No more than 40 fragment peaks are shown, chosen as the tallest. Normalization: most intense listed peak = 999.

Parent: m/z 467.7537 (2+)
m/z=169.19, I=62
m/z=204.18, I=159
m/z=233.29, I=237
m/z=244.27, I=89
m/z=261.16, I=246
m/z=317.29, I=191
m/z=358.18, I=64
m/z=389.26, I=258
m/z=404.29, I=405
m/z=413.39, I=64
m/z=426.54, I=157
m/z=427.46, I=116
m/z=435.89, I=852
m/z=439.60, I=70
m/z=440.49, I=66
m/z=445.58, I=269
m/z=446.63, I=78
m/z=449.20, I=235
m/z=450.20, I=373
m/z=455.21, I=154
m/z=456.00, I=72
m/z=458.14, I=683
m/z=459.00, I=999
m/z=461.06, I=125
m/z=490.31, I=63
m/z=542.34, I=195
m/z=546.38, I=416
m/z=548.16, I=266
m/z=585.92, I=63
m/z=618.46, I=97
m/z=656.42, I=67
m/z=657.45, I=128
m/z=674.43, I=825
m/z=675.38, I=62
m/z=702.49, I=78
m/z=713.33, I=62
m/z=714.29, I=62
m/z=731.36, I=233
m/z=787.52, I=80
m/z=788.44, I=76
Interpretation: M[Oxidation]LQTQLGK (0.99)
Theoretical neutral mass: 933.4954 Da; Precursor mass error: -2.7 ppm; Intensity explained: 48%; Bonds covered: 7 of 7; Measured neutral mass: 933.493 Da; Residues whose order the peaks leave open: none
Assigned peaks: {"204.18": "y2", "233.29": "a2", "261.16": "b2", "317.29": "y3", "389.26": "b3", "459.00": "p-H2O++", "490.31": "b4", "546.38": "y5", "618.46": "b5", "656.42": "y6-H2O", "657.45": "y6-NH3", "674.43": "y6", "675.38": "y6 iso1", "713.33": "b6-H2O", "731.36": "b6", "787.52": "y7", "788.44": "b7"}

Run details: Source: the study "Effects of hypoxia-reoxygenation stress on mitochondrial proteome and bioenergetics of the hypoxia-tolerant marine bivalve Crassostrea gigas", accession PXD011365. Sample origin: Magallana gigas. The sample: material: gill mitochondria. Proteins were subjected to digestion with trypsin. The spectra were recorded with CID fragmentation. Fragment masses are of low resolution, good to about 0.5 m/z.